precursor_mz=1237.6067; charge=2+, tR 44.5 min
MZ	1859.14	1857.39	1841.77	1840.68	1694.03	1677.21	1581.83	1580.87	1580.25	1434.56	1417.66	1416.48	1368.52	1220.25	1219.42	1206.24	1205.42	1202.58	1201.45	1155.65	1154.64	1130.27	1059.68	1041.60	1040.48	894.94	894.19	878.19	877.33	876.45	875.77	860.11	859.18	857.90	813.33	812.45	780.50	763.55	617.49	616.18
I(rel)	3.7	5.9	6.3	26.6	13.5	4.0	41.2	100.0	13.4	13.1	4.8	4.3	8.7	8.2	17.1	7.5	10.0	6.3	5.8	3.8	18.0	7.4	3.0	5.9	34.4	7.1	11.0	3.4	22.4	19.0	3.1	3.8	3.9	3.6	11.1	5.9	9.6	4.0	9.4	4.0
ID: TNTM(ox)GIM(ox)IPDITNPYYTEIVR
Confidence: very strong
Runners-up: -
Modifications: oxidation on M4 and oxidation on M7; Chemical formula: C108H172N26O36S2; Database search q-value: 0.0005; Observed mass: 2473.199 Da
What each peak is:
y5: 617.49
y6 +Y: 780.50
y8 +PY: 1040.48
y9 +N: 1154.64
y11 +IT: 1368.52
y13 +PD: 1580.87
y14 +I: 1694.03
y19++: 1130.27
b8: 894.19
b11 +PDI: 1219.42
b13 +TN: 1434.56
b6-H2O: 616.18
b8-H2O: 876.45
b8-NH3: 877.33
b11-H2O: 1201.45
b11-NH3: 1202.58
b13-H2O: 1416.48
b13-NH3: 1417.66
y15 or b16-NH3: 1840.68
b8-NH3 isotope: 878.19
y8 isotope: 1041.60
y9 isotope: 1155.65
b11 isotope: 1220.25
y13 isotope: 1581.83

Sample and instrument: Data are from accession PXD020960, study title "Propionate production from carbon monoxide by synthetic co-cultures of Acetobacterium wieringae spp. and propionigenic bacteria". Species listed for the study: Acetobacterium wieringae and Anaerotignum neopropionicum DSM 3847. Sample conditions: strain: Acetobacterium wieringae strain JM + Anaerotignum neopropionicum DSM 3847; material: cell pellet; treatment: carbon monoxide with 20 mM acetate; medium: basal medium with 1 mM formate, 0.1 g/L yeast extract, 20 mM acetate, CO/N2/CO2 (50:30:20) headspace; time: day 15; extract: SDS lysate, in-gel trypsin digest; fraction: gel slice 3. The peptides result from digestion with trypsin. These are CID spectra acquired on LTQ Orbitrap. Fragment masses are of low resolution, good to about 0.5 m/z.